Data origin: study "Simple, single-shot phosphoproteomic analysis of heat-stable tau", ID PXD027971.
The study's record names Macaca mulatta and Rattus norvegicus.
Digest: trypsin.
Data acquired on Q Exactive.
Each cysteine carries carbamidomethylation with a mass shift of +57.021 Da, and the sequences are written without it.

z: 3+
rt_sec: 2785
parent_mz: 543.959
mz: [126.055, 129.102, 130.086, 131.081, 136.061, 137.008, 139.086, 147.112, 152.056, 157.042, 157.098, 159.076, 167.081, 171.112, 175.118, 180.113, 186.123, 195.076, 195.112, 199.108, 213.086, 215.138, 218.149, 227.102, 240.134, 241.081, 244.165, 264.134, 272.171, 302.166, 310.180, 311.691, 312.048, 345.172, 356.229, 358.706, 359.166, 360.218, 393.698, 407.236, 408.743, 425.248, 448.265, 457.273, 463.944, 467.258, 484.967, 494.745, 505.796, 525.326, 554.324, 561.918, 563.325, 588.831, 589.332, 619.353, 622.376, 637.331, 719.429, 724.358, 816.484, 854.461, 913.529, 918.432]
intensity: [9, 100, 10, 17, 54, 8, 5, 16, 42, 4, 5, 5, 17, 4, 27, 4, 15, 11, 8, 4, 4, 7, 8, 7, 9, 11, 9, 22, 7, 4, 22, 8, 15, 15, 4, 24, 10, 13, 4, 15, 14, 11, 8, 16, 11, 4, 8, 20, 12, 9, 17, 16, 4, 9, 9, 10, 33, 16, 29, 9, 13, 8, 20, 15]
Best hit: LGGKS(ph)PPPPPPPPRR
Probability: 99%
Also possible: none found
Modified residues: phosphorylation on S5
Molecular formula: C71H117N22O20P
Precursor neutral mass: 1628.855 Da
Residues the ladder does not order: L1-G2, G3-K4, P12-R14
Fragment assignments:
b2: 171.112
y1: 175.118
b7-H3PO4²⁺: 310.180
y5²⁺: 311.691
b4: 356.229
b8-H3PO4²⁺: 358.706
b7²⁺: 359.166
y6²⁺: 360.218
b9-H3PO4²⁺: 407.236
y7²⁺: 408.743
b5-H3PO4: 425.248
int(PPPR): 448.265
y8²⁺: 457.273
y9²⁺: 505.796
y4: 525.326
y10²⁺: 554.324
y11-H3PO4²⁺: 588.831
y11-H3PO4²⁺ M+1: 589.332
b7-H3PO4: 619.353
y5: 622.376
y6: 719.429
y7: 816.484
y8: 913.529